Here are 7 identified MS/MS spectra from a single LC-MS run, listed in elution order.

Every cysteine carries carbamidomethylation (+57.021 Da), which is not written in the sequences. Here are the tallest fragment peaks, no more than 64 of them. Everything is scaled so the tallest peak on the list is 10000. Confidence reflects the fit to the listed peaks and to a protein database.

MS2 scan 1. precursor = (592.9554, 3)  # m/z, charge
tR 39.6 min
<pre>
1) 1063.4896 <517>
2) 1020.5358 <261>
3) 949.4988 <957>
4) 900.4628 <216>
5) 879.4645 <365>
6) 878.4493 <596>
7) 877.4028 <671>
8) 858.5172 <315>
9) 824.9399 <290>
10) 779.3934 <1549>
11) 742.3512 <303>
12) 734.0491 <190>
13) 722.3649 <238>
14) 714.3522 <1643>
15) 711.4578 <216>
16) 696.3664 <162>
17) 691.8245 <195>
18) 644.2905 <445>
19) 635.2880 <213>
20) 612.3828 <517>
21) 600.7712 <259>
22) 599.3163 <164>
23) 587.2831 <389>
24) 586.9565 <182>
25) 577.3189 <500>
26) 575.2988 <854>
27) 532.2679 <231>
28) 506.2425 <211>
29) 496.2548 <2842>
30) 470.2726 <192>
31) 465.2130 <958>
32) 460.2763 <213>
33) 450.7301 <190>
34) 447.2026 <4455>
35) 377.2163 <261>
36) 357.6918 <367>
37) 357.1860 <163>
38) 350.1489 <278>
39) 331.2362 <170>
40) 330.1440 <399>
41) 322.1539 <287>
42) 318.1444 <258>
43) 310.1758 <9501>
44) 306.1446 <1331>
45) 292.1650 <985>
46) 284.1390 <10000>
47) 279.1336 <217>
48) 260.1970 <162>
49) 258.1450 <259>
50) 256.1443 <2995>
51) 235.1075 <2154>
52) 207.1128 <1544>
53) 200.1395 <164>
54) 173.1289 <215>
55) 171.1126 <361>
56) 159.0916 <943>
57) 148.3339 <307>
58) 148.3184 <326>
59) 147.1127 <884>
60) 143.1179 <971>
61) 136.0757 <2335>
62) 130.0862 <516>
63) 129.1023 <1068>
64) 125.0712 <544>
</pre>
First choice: RAEIEDYWHSLTEK 0.99
Mods: none | Intensity explained: 21% | Protein's organism: Psylliodes chrysocephalus | Neutral mass: 1775.844 Da | Order not fixed by the main ion series: R1-E3, L11-E13
Assignments:
* 129.10 = y1-H2O
* 130.09 = y1-NH3
* 136.08 = immonium Y
* 147.11 = y1
* 159.09 = immonium W
* 258.15 = y2-H2O
* 357.19 = b3
* 357.69 = y6^2+
* 450.73 = y7^2+
* 470.27 = b4
* 532.27 = y8^2+
* 577.32 = y5
* 586.96 = parent-H2O^3+
* 587.28 = parent-NH3^3+
* 599.32 = b5
* 600.77 = b9^2+
* 635.29 = b10-H2O^2+
* 644.29 = b10^2+
* 691.82 = b11-H2O^2+
* 696.37 = y6-H2O
* 714.35 = b6
* 742.35 = b12-H2O^2+
* 877.40 = b7
* 900.46 = y7
* 1063.49 = b8
Likely co-fragmented peptide: YAAVGFDEALK (2+), giving b2 235.11, y2 260.20, b3 306.14, y3 331.24, y4 460.28, y5 575.30, y7 779.39, y9 949.50, y10 1020.54

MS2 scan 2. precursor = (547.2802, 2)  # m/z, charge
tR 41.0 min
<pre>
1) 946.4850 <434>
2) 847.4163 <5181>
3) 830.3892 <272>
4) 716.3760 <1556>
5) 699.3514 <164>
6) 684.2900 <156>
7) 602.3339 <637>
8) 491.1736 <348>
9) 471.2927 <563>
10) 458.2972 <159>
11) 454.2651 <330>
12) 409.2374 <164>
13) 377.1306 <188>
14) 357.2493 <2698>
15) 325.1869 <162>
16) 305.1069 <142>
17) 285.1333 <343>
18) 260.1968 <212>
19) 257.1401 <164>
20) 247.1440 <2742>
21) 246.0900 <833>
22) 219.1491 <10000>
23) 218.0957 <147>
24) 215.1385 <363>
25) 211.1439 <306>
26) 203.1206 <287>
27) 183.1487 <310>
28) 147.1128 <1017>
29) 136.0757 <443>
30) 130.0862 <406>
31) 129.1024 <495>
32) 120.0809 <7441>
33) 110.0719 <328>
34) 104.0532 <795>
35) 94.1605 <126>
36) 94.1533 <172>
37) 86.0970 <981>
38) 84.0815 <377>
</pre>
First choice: FVMNMNPIK 0.99
Mods: none | Intensity explained: 93% | Protein's organism: Psylliodes chrysocephalus | Neutral mass: 1092.546 Da | Order not fixed by the main ion series: none
Assignments:
* 84.08 = immonium K-NH3
* 86.10 = immonium L/I
* 104.05 = immonium M
* 120.08 = immonium F
* 129.10 = y1-H2O
* 130.09 = y1-NH3
* 147.11 = y1
* 183.15 = int. PI-CO
* 211.14 = int. PI
* 218.10 = int. MN-CO
* 219.15 = a2
* 246.09 = int. MN
* 247.14 = b2
* 260.20 = y2
* 325.19 = int. NPI
* 357.25 = y3
* 377.13 = int. MNM
* 454.27 = y4-NH3
* 471.29 = y4
* 491.17 = int. MNMN
* 602.33 = y5
* 699.35 = y6-NH3
* 716.38 = y6
* 830.39 = y7-NH3
* 847.42 = y7
* 946.49 = y8

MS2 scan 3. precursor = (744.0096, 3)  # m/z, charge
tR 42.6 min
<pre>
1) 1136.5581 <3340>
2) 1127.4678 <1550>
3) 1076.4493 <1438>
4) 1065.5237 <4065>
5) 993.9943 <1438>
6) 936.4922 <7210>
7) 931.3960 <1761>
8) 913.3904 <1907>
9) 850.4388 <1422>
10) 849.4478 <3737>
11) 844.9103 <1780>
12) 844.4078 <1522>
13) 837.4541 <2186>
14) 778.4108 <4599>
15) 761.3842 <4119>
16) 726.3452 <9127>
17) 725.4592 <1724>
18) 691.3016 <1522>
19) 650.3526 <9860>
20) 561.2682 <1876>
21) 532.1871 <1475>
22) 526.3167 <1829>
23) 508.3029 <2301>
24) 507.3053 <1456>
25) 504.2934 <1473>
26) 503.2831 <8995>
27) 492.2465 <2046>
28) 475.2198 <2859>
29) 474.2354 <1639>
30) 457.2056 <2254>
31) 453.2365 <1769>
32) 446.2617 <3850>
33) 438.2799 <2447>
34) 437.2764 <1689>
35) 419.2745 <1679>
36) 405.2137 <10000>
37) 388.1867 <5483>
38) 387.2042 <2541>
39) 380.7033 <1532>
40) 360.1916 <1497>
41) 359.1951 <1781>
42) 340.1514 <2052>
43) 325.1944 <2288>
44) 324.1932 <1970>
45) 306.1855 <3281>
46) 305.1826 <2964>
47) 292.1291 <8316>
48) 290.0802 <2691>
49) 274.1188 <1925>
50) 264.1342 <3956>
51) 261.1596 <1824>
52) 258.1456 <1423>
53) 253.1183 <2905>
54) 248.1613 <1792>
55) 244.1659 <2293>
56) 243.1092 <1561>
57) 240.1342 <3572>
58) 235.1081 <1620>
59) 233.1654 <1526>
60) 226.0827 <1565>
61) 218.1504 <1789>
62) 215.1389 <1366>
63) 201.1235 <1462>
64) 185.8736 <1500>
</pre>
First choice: EKTPWCEYAESAQFGPTTK 0.99
Mods: only the fixed ones | Intensity explained: 32% | Protein's organism: Psylliodes chrysocephalus | Neutral mass: 2229.007 Da | Order not fixed by the main ion series: E1-K2, P4-E7, E10-S11, P16-T17, T18-K19
Assignments:
* 240.13 = b2-H2O
* 248.16 = y2
* 258.15 = b2
* 359.20 = b3
* 380.70 = y7-H2O^2+
* 446.26 = y4
* 503.28 = y5
* 650.35 = y6
* 761.38 = y7-NH3
* 778.41 = y7
* 849.45 = y8
* 913.39 = b7-H2O
* 931.40 = b7
* 1065.52 = y10
* 1076.45 = b8-H2O
* 1136.56 = y11

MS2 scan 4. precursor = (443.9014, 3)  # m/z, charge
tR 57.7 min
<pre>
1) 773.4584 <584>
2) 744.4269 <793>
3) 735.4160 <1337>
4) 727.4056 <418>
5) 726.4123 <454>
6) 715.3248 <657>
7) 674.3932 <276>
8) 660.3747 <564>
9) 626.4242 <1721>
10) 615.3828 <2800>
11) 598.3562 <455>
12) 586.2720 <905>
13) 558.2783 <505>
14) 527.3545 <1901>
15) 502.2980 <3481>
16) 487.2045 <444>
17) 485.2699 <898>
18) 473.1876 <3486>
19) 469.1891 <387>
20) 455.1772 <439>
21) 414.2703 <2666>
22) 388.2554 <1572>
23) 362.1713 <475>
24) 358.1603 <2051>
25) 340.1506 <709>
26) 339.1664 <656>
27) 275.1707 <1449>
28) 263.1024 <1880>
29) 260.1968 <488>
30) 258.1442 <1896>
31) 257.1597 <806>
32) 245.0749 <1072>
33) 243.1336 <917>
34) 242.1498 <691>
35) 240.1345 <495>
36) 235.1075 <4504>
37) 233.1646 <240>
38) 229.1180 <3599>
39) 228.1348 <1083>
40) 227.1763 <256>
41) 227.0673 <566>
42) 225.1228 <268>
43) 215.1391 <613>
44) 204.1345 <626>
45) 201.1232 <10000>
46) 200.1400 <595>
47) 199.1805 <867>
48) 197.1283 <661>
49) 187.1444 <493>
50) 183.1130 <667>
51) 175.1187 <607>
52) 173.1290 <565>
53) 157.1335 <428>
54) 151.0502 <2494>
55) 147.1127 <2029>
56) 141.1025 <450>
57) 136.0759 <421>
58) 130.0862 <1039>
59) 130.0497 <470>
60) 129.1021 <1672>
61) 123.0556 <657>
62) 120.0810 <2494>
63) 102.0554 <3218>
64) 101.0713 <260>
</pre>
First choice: DIEDLELNLQK 0.99
Mods: none | Intensity explained: 62% | Protein's organism: Psylliodes chrysocephalus | Neutral mass: 1328.682 Da | Order not fixed by the main ion series: D1-I2
Assignments:
* 101.07 = immonium Q
* 102.06 = immonium E
* 129.10 = y1-H2O
* 130.09 = y1-NH3
* 147.11 = y1
* 200.14 = int. LN-CO
* 201.12 = a2
* 215.14 = int. IE-CO
* 225.12 = int. IE-H2O
* 227.07 = int. ED-H2O
* 228.13 = int. LN
* 229.12 = b2
* 242.15 = int. LQ
* 243.13 = int. IE
* 245.07 = int. ED
* 257.16 = y2-H2O
* 258.14 = y2-NH3
* 275.17 = y2
* 340.15 = b3-H2O
* 358.16 = b3
* 388.26 = y3
* 455.18 = b4-H2O
* 473.19 = b4
* 485.27 = y4-NH3
* 487.20 = int. EDLE
* 502.30 = y4
* 558.28 = a5
* 586.27 = b5
* 598.36 = y5-NH3
* 615.38 = y5
* 726.41 = y6-H2O
* 744.43 = y6
Likely co-fragmented peptide: DFVLPIGK (2+), giving y2 204.13, b2 263.10, b3 362.17, y4 414.27, y5 527.35, y6 626.42

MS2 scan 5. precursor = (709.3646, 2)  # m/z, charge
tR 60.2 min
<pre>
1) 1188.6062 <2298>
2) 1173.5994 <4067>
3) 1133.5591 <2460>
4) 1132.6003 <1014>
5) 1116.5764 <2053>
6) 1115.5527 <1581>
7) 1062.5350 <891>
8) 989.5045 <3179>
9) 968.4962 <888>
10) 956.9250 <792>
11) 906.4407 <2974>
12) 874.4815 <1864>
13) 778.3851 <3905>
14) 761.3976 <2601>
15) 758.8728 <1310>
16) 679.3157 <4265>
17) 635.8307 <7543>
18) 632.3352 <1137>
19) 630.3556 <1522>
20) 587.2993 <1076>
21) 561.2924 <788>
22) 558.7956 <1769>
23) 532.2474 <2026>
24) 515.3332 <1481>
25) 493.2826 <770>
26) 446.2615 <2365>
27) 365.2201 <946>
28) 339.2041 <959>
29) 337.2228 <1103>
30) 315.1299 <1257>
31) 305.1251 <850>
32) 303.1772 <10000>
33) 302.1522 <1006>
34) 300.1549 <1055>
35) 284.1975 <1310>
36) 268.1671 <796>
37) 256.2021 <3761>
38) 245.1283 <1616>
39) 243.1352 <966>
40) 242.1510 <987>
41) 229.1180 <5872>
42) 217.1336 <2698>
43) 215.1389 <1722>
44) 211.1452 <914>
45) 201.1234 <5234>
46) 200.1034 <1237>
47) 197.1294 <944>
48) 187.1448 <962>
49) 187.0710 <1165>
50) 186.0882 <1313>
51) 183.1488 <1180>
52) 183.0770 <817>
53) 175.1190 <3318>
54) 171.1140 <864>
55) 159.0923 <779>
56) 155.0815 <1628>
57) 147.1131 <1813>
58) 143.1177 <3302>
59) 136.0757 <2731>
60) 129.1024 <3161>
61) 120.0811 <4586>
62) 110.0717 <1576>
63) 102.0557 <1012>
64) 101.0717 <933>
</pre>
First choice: FPGPLQVFGGDQR 0.99
Mods: none | Intensity explained: 47% | Protein's organism: Psylliodes chrysocephalus | Neutral mass: 1416.715 Da | Order not fixed by the main ion series: P4-L5, G9-D11
Assignments:
* 101.07 = immonium Q
* 120.08 = immonium F
* 155.08 = int. PG
* 175.12 = y1
* 183.15 = int. PL-CO
* 211.15 = int. PL
* 217.13 = a2
* 242.15 = int. LQ
* 245.13 = b2
* 268.17 = int. GPL
* 302.15 = b3
* 303.18 = y2
* 339.20 = int. PLQ
* 365.22 = int. PGPL
* 532.25 = y5
* 558.80 = y10^2+
* 587.30 = y11^2+
* 635.83 = y12^2+
* 679.32 = y6
* 778.39 = y7
* 906.44 = y8
* 1115.55 = b11
* 1116.58 = y10
* 1173.60 = y11

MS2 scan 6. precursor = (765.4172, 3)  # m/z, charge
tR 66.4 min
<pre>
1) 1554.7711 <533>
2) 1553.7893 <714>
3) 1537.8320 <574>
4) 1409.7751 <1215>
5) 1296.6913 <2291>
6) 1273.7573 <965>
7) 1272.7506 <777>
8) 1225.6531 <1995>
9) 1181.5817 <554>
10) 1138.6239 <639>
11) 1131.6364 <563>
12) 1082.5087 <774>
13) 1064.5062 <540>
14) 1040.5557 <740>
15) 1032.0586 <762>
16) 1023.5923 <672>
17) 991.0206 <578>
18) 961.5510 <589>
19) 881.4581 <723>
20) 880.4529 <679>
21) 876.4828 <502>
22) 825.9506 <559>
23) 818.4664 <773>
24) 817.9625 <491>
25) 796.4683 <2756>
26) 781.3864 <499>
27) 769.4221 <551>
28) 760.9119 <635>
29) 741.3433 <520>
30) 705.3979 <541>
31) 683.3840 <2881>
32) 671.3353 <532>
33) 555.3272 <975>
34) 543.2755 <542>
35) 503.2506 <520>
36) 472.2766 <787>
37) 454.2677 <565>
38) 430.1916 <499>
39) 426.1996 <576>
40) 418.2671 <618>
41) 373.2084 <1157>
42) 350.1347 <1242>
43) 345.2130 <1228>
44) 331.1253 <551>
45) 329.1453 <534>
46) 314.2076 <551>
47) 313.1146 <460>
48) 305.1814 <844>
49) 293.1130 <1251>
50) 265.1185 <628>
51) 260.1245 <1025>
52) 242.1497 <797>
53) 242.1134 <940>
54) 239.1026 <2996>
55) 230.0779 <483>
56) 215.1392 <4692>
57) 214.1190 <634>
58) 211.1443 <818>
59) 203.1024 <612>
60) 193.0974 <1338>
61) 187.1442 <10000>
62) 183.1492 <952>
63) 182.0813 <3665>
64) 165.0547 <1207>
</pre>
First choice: TIVNDTLQLASDNIIGAHLSAK 0.99
Mods: none | Intensity explained: 54% | Protein's organism: Psylliodes chrysocephalus | Neutral mass: 2293.230 Da | Order not fixed by the main ion series: T1-I2, N4-D5, T6-L7, N13-I14, G16-A17, S20-K22
Assignments:
* 187.14 = a2
* 214.12 = int. VN
* 215.14 = b2
* 230.08 = int. ND
* 242.15 = int. LQ
* 305.18 = y3
* 313.11 = int. NDT-H2O
* 314.21 = b3
* 329.15 = int. VND
* 331.13 = int. NDT
* 418.27 = y4
* 430.19 = int. VNDT
* 543.28 = b5
* 555.33 = y5
* 683.38 = y7
* 705.40 = y14^2+
* 760.91 = y15-NH3^2+
* 769.42 = y15^2+
* 796.47 = y8
* 876.48 = y17^2+
* 991.02 = y19^2+
* 1023.59 = y10
* 1040.56 = y20^2+
* 1138.62 = y11
* 1225.65 = y12
* 1296.69 = y13
* 1409.78 = y14
* 1537.83 = y15

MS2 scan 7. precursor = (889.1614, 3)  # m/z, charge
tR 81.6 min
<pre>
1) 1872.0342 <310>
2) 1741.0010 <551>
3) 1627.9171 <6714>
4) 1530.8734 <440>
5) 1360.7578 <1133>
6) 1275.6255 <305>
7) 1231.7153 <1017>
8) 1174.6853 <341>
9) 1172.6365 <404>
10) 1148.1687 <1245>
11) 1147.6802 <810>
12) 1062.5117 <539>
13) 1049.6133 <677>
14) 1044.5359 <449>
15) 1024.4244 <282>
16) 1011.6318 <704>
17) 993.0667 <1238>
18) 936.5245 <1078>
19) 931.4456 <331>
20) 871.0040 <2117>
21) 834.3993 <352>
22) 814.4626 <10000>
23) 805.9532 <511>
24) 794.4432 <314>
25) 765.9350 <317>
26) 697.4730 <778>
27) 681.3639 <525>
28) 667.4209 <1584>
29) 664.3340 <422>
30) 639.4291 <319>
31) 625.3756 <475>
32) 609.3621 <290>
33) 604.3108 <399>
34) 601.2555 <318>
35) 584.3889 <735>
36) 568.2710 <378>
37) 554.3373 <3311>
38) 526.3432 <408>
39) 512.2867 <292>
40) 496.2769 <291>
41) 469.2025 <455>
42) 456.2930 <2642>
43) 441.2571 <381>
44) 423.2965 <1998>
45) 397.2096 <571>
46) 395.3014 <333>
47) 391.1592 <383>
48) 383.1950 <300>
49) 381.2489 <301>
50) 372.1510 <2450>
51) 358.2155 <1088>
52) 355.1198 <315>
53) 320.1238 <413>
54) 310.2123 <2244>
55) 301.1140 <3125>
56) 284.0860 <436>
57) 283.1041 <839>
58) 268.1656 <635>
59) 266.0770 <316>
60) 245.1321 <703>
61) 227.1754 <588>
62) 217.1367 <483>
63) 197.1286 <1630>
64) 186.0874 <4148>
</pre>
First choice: NADAPVILMIPGIEGYSNILKPLAR 0.99
Mods: none | Intensity explained: 85% | Protein's organism: Psylliodes chrysocephalus | Neutral mass: 2664.462 Da | Order not fixed by the main ion series: N1-A2, G12-I13, S17-I19, P22-R25
Assignments:
* 186.09 = b2
* 197.13 = int. PV
* 217.14 = int. LM-CO
* 227.18 = int. IL
* 245.13 = int. LM
* 268.17 = int. APV
* 283.10 = b3-H2O
* 284.09 = b3-NH3
* 301.11 = b3
* 310.21 = int. PVI
* 358.22 = int. ILM
* 372.15 = b4
* 381.25 = int. APVI
* 383.20 = int. DAPV
* 397.21 = int. PGIE
* 423.30 = int. PVIL
* 456.29 = y4
* 469.20 = b5
* 554.34 = int. PVILM
* 568.27 = b6
* 584.39 = y5
* 664.33 = b7-NH3
* 667.42 = int. PVILMI
* 697.47 = y6
* 765.94 = y14^2+
* 794.44 = b8
* 805.95 = y15-NH3^2+
* 814.46 = y15^2+
* 871.00 = y16^2+
* 936.52 = y17^2+
* 993.07 = y18^2+
* 1011.63 = y9
* 1049.61 = y19^2+
* 1174.69 = y10
* 1231.72 = y11
* 1360.76 = y12
* 1530.87 = y14
* 1627.92 = y15
* 1741.00 = y16
* 1872.03 = y17

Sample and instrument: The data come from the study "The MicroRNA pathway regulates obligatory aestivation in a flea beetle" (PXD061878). The sample originates from Psylliodes chrysocephalus. The study asks whether the microRNA pathway regulates obligatory summer dormancy (aestivation) in the cabbage stem flea beetle. Female adults fed dsRNA against Dicer-1 and Drosha, or control dsRNA against GFP, were sampled before aestivation (5 days) and during aestivation (15 days), with controls also at 30 days. Whole-body proteomes were compared by label-free quantification. The sample: material: whole body, adult females (pool of 4). Digestion enzyme: trypsin. Precursors were fragmented using HCD; instrument: Q Exactive.